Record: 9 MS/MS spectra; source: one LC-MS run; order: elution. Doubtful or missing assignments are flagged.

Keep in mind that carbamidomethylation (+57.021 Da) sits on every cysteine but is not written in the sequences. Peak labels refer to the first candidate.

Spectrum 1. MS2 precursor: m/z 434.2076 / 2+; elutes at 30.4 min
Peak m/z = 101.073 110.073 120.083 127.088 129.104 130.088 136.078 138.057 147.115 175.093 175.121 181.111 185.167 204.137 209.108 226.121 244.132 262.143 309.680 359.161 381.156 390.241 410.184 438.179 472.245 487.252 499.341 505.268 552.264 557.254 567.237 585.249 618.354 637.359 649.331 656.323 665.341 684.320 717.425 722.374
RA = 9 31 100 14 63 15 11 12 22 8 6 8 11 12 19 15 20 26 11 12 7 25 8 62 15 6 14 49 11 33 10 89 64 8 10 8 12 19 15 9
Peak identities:
mz,ion
147.115,y1
130.088,y1-NH3
175.093,a2
Best match: AMLM(+15.99)EEK
Reliability: 35%
Alternative assignments: AM(+15.99)LMEEK 20%

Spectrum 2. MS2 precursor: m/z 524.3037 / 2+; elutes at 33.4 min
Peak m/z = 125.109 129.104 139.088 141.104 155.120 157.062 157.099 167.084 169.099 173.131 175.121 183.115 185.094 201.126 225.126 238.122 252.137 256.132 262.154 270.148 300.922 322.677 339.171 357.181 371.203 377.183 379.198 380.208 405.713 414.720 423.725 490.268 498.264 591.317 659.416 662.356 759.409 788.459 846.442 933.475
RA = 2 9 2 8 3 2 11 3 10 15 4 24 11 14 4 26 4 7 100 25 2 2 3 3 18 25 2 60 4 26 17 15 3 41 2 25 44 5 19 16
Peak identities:
mz,ion
659.416,y6
788.459,y7
129.104,y1-H2O
357.181,b6-H2O²⁺
Best match: MKETLQLGK
Reliability: 70%

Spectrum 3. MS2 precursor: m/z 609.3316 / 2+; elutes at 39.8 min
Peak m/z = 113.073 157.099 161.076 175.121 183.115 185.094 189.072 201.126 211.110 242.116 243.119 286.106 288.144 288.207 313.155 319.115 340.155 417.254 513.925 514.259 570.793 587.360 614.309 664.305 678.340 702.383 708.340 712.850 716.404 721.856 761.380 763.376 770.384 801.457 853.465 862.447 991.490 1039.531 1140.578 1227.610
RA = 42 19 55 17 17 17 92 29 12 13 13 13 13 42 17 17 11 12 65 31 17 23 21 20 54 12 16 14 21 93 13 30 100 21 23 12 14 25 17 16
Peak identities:
mz,ion
702.383,y6
801.457,y7
286.106,b3-H2O
Best match: DTSIVNEQALK
Reliability: 60%

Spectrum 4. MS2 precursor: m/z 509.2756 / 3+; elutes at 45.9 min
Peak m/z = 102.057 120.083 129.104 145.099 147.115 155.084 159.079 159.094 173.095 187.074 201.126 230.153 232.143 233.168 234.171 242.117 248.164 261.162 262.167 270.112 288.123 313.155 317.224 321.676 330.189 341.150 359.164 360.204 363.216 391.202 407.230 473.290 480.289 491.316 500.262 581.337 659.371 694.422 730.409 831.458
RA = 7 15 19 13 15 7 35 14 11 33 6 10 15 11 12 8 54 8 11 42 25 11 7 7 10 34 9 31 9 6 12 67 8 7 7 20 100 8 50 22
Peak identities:
mz,ion
147.115,y1
317.224,y3
480.289,y4
581.337,y5
694.422,y6
391.202,b3
129.104,y1-H2O
102.057,imm(E)
120.083,imm(F)
Best match: DKFPGGETLTYGLK
Reliability: 90%
Precursor mass error: +14.8 ppm; Order not shown by the fragments: D1-F3, P4-T8, G12-L13
Probable second peptide in the scan: DATAWLQGR/2 at m/z 509.27, with b2 187.074, y2 232.143, b3 288.123, b4 359.164, y3 360.204, y4 473.290, y5 659.371, y6 730.409, y7 831.458

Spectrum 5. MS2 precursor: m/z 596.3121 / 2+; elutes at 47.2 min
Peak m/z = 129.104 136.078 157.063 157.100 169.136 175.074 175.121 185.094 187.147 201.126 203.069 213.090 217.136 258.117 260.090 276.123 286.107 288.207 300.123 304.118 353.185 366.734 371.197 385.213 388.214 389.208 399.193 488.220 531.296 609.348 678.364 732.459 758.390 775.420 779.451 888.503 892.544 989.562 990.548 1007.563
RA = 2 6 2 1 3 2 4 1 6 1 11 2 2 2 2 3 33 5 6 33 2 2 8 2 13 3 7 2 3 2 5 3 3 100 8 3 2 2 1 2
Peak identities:
mz,ion
175.121,y1
288.207,y2
531.296,y4
678.364,y5
775.420,y6
388.214,y6²⁺
888.503,y7
989.562,y8
203.069,b2
304.118,b3
758.390,y6-NH3
286.107,b3-H2O
399.193,b4-H2O
175.074,a2
276.123,a3
488.220,internal-PFNE
Best match: SDTIPFNEIR
Reliability: 99%
Precursor mass error: +13.8 ppm; Protein's organism: Carnobacterium divergens; Order not shown by the fragments: S1-D2, N7-E8

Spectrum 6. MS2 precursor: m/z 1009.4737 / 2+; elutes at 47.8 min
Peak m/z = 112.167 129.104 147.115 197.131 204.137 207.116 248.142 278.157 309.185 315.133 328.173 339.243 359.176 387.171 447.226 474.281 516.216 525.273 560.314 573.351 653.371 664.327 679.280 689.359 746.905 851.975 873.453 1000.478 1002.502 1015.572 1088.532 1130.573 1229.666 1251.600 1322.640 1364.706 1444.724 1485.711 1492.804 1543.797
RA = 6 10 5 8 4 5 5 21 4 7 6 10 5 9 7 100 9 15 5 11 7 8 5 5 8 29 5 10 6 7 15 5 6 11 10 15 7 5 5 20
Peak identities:
mz,ion
147.115,y1
204.137,y2
447.226,y4
560.314,y5
689.359,y6
1088.532,y10
1251.600,y11
1322.640,y12
1485.711,y13
129.104,y1-H2O
387.171,b4-NH3
516.216,b5-NH3
679.280,b6-NH3
248.142,a2
1000.478,precursor-H2O²⁺
Best match: QFGAEYAYGDVQEIQDGK
Reliability: 99%
Precursor mass error: +13.0 ppm; Protein's organism: Carnobacterium divergens; Order not shown by the fragments: Q1-E5, G9-Q12, Q15-D16
Probable second peptide in the scan: AAGDPIKGYEGAASGVVPVMK/2 at m/z 1009.04, with y2 278.157, b4 315.133, y4 474.281, b6 525.273, y5 573.351, b7 653.371, b9 873.453, b10 1002.502, y11 1015.572, y14 1364.706, b16 1444.724, y15 1492.804, b17 1543.797

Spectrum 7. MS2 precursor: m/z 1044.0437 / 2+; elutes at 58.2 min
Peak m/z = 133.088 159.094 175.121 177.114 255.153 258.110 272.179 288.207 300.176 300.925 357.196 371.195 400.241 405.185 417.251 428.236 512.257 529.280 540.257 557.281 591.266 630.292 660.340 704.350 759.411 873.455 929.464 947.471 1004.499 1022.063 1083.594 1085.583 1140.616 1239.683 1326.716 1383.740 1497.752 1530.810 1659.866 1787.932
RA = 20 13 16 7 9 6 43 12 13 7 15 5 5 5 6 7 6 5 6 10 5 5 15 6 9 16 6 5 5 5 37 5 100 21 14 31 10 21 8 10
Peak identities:
mz,ion
175.121,y1
288.207,y2
417.251,y3
660.340,y5
759.411,y6
873.455,y7
1083.594,y9
1140.616,y10
1239.683,y11
1326.716,y12
1383.740,y13
1530.810,y14
1659.866,y15
1787.932,y17
300.176,b2
357.196,b3
428.236,b4
557.281,b5
704.350,b6
947.471,b9
1004.499,b10
929.464,b9-H2O
272.179,a2
400.241,a4
529.280,a5
258.110,internal-GAE
371.195,internal-IGAE
405.185,internal-GAEF
159.094,imm(W)
Best match: WIGAEFGSVGPINVNEEIR
Reliability: 99%
Precursor mass error: +11.7 ppm; Protein's organism: Carnobacterium divergens; Order not shown by the fragments: W1-I2, P11-I12, N15-E16

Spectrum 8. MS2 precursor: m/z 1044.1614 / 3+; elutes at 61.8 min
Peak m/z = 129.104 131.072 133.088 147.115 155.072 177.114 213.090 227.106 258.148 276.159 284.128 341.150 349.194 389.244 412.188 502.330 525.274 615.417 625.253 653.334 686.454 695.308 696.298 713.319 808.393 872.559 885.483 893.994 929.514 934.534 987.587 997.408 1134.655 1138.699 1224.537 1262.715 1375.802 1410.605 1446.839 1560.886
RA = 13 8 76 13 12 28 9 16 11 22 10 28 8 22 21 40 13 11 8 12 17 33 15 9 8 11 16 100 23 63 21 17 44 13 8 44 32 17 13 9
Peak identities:
mz,ion
147.115,y1
349.194,y3
997.408,y9
1224.537,y11
1410.605,y13
129.104,y1-H2O
Best match: YKVVVNDIADTEEMLGENLDSDMAEMAK
Reliability: 60%
Probable second peptide in the scan: ETAPENALQFDSVAILIEK/2 at m/z 1044.56, with y2 276.159, y3 389.244, y4 502.330, y5 615.417, y6 686.454, b7 713.319, y8 872.559, y9 987.587, y10 1134.655, y11 1262.715, y12 1375.802, y13 1446.839, y14 1560.886

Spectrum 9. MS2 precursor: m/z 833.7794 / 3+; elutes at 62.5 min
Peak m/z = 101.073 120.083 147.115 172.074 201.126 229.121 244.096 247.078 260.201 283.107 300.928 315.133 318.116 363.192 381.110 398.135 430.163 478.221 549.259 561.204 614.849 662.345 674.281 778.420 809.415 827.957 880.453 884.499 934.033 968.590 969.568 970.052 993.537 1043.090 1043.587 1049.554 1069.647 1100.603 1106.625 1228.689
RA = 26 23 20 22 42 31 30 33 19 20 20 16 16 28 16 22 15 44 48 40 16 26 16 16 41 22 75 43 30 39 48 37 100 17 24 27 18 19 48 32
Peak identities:
mz,ion
147.115,y1
260.201,y2
968.590,y9
1069.647,y10
778.420,y14²⁺
827.957,y15²⁺
884.499,y16²⁺
934.033,y17²⁺
1043.090,y19²⁺
1100.603,y20²⁺
172.074,b2
283.107,b3-NH3
398.135,b4-NH3
101.073,imm(Q)
120.083,imm(F)
1043.587,y19²⁺+i
Best match: GNQDFAVIVDYAHTPDGLLNVLK
Reliability: 90%
Precursor mass error: +14.3 ppm; Protein's organism: Carnobacterium divergens; Order not shown by the fragments: G1-N2, F5-A6, D10-H13, P15-V21

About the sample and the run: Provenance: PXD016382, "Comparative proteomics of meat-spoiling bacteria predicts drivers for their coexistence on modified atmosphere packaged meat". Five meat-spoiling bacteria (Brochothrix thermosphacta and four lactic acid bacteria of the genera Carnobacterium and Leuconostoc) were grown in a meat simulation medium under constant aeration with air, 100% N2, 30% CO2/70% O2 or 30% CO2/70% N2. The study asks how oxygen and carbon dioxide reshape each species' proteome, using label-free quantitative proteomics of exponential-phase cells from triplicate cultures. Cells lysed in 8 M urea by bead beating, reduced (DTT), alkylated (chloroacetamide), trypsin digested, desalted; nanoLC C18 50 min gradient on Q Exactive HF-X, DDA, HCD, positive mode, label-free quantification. Recorded for this sample: material: bacterial cells; medium: meat simulation medium; time: exponential growth phase. Proteins were proteolysed with trypsin. Acquired on Q Exactive HF-X with HCD.